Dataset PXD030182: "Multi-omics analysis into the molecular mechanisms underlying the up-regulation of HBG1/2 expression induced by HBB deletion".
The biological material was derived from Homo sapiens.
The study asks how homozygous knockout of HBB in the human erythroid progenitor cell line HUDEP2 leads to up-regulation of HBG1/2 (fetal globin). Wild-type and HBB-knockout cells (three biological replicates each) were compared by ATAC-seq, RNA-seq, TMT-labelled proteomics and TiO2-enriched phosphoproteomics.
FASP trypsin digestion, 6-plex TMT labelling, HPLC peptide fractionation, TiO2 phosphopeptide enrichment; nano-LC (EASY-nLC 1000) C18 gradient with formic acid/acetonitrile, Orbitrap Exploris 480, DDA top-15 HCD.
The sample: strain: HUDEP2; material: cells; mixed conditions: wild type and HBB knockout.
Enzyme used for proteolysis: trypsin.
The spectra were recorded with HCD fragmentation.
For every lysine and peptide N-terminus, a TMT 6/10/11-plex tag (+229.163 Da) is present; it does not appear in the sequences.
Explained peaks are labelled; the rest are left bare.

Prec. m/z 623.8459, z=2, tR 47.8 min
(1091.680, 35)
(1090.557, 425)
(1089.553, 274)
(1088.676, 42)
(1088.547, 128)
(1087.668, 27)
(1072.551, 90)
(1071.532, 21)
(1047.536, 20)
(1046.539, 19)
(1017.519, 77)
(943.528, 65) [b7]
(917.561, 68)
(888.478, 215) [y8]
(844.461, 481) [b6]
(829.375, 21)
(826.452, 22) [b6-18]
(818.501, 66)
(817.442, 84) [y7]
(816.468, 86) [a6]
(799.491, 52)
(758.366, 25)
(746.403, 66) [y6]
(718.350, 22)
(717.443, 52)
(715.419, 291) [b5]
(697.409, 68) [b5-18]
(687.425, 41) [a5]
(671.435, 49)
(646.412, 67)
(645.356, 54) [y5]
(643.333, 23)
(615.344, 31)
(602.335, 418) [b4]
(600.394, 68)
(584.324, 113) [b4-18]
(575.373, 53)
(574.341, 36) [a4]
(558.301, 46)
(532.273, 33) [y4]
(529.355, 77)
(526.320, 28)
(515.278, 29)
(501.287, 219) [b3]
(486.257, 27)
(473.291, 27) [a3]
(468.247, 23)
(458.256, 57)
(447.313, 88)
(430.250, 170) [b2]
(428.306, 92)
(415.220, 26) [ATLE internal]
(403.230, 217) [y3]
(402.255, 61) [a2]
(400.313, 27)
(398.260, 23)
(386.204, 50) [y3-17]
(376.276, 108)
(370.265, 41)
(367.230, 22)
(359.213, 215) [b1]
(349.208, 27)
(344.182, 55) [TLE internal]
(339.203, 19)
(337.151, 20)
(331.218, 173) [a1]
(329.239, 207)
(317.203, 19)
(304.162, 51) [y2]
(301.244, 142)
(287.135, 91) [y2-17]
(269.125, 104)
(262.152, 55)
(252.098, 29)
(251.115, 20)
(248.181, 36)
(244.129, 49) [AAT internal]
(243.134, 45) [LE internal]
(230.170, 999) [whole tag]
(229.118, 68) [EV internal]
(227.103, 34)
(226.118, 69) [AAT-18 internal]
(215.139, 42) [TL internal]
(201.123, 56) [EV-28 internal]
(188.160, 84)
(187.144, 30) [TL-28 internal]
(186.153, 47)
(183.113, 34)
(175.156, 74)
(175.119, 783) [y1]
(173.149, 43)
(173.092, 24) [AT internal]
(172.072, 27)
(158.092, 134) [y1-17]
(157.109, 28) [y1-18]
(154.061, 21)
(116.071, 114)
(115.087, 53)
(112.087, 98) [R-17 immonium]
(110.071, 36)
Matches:
1. EAATLEVER, probability 0.99
Calculated mass: 1245.6768 Da | Mass error: +0.4 ppm | Taxon: Homo sapiens | Observed mass: 1245.677 Da